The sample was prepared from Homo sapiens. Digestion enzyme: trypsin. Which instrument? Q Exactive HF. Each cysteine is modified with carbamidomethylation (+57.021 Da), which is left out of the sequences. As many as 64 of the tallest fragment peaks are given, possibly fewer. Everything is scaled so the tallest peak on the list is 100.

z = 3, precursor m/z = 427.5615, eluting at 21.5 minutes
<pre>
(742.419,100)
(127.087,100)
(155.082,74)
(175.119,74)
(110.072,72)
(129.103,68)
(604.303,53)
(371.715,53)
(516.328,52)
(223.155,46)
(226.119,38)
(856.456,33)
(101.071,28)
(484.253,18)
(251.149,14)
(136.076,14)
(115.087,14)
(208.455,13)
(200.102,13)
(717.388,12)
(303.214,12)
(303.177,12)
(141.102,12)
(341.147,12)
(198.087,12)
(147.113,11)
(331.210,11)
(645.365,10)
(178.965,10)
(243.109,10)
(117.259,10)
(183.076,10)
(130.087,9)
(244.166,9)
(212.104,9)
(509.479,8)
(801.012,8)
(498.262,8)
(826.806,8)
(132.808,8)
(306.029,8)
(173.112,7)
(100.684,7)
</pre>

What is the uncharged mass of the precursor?
Computed: 1279.663 Da. Method: (m/z − 1.00728) × 3.

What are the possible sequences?
1. GPAAQNPENVKR, secure, 99%

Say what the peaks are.
y1 at 175.119, y2 at 303.214, y4 at 516.328, y5 at 645.365, y6 at 742.419, y6++ at 371.715, y7 at 856.456, b2 at 155.082, b3 at 226.119, y8-NH3++ at 484.253, a2 at 127.087, internal AQ at 200.102, internal NP at 212.104, internal QN at 243.109, internal NPE at 341.147, Imm-Q at 101.071

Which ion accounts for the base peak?
m/z 742.419 represents y6, namely the last 6 residues (PENVKR), charge 1+.

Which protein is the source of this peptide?
2-oxoglutarate dehydrogenase complex component E1 (OGDH, Q02218), residues 889 to 900.